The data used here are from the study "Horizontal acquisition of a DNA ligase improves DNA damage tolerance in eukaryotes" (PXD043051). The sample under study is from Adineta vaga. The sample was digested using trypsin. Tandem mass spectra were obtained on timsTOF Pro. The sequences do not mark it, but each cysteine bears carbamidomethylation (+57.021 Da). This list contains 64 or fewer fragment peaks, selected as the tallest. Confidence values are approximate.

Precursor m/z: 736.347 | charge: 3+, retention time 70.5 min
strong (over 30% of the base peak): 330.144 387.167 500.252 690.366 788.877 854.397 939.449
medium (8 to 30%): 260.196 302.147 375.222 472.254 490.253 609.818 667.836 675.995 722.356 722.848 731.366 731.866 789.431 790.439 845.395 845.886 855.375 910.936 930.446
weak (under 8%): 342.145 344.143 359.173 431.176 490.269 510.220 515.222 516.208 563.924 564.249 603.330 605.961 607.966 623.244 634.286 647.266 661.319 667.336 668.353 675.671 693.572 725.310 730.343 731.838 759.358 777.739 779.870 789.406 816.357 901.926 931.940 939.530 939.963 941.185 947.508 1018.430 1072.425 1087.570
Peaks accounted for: 260.196 y2 +LK | 375.222 y3 +D | 490.253 y4 +D | 603.330 y5 +L | 690.366 y6 +S | 947.508 y9 +GSI | 609.818 y11^2 +RD | 667.336 y12^2 +D | 731.366 y13^2 +Q | 788.877 y14^2 +D | 854.397 y15^2 +M | 910.936 y16^2 +L | 939.449 y17^2 +G | 330.144 b3 +[-18.0106]-EAF | 387.167 b4 +G | 500.252 b5 +L | 722.356 y13-H2O^2 | 722.848 y13-NH3^2 | 779.870 y14-H2O^2 | 845.395 y15-H2O^2 | 845.886 y15-NH3^2 | 901.926 y16-H2O^2 | 930.446 y17-H2O^2 | 564.249 b10-H2O^2 | 302.147 a3 | 359.173 a4 | 472.254 a5 | 730.343 p-H2O^3 | 344.143 internal LDD | 431.176 internal SLDD | 515.222 internal DQDR | 667.836 y12^2+i | 731.866 y13^2+i
ID: [-18.0106]-EAFGLMDQDRDGSISLDDLK (fair, 75%)
Neutral mass: 2206.019 Da